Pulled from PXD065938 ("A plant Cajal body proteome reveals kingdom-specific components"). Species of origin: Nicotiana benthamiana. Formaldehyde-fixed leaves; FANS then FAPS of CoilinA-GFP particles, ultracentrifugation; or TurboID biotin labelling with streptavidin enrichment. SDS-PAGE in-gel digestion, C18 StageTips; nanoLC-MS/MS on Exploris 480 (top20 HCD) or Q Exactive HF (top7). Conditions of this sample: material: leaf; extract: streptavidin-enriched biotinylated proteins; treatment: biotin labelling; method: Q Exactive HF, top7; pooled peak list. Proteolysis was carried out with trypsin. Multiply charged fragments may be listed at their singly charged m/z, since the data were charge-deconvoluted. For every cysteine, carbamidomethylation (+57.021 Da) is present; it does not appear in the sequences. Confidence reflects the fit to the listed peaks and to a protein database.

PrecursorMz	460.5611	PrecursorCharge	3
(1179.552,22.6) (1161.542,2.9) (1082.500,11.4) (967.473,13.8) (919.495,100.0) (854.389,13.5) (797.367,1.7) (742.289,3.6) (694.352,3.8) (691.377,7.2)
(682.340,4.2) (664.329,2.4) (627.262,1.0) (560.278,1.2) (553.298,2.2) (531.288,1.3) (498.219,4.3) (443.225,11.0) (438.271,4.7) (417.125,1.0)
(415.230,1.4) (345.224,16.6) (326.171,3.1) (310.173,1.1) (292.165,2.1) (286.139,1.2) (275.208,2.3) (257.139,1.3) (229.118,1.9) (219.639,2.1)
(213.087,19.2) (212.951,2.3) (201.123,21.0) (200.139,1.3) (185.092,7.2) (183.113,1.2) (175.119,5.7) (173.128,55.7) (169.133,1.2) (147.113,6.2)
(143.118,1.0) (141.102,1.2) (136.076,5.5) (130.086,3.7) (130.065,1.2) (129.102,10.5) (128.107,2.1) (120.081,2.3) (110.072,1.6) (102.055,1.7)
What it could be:
- SLPDLGDEDYKK (confidence 99%)
PTMs: none
Calculated mass: 1378.6616 Da
Observed mass: 1378.661 Da
Fragment matches:
- 173.128: a2+
- 1179.552: y10+
- 201.123: b2+
- 213.087: internal-PD
- 967.473: y8+
- 854.389: y7+
- 1082.500: y9+
- 129.102: y1-H2O+
- 185.092: internal-PD-CO
- 147.113: y1+
- 136.076: imm(Y)
- 438.271: y3+
- 498.219: internal-PDLGD
- 682.340: y5+
- 130.086: y1-NH3+
- 326.171: internal-LPD
- 1161.542: y10-H2O+
- 664.329: y5-H2O+
- 275.208: y2+
- 553.298: y4+
- 292.165: internal-YK
- 219.639: y3++
- 229.118: internal-DL
- 102.055: imm(E)
- 797.367: y6+
- 183.113: b2-H2O+
- 286.139: internal-DLG
- 627.262: internal-PDLGDE
- 417.125: internal-GDED